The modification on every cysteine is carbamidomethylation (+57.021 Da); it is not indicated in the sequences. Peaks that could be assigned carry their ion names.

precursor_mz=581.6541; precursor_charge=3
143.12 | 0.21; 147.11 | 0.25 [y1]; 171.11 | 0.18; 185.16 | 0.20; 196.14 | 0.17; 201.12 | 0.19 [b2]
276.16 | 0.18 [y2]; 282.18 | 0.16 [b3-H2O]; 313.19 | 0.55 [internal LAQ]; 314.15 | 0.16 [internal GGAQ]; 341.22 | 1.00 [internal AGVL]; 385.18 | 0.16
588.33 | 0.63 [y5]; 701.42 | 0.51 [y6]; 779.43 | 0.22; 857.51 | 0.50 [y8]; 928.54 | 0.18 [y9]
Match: ISVMGGAQAAGVLAQIEK
How sure: strong
Modifications: none | Molecular formula: C75H131N21O24S | Calculated monoisotopic mass: 1741.9397 Da | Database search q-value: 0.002 | From protein: methylcrotonoyl-CoA carboxylase (KK1_043445, A0A151QZ09) | Protein positions: 463-480 | Species: Cajanus cajan | Observed mass: 1741.940 Da

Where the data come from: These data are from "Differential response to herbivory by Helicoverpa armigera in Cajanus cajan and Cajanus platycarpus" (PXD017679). Sampled organism(s): Cajanus cajan. Experimental condition: material: leaf. Digestion was done with trypsin. Measured on Q Exactive HF.